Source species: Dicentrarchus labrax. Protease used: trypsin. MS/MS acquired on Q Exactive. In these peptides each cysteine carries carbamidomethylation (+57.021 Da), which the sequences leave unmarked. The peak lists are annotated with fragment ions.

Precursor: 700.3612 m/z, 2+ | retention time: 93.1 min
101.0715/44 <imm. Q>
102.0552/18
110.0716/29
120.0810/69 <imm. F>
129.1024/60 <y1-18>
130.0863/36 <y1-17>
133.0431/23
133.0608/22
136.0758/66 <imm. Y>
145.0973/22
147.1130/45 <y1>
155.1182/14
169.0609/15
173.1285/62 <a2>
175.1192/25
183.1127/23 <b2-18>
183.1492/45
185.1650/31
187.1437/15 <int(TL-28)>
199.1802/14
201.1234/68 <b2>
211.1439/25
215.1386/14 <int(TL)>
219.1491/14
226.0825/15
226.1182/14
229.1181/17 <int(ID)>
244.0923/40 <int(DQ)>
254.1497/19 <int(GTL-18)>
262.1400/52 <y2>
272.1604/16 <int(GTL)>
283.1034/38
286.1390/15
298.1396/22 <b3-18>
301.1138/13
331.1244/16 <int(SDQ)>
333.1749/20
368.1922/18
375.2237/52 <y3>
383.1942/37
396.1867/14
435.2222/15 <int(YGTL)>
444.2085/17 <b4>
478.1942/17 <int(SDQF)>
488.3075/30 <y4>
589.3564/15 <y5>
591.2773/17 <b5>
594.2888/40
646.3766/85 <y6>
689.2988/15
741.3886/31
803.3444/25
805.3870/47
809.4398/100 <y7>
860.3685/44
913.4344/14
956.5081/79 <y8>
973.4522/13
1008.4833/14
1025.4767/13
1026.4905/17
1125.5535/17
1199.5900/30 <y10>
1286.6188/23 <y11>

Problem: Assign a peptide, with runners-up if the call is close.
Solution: LSDQFYGTLIDK, secure, 99%

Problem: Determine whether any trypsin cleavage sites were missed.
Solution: None.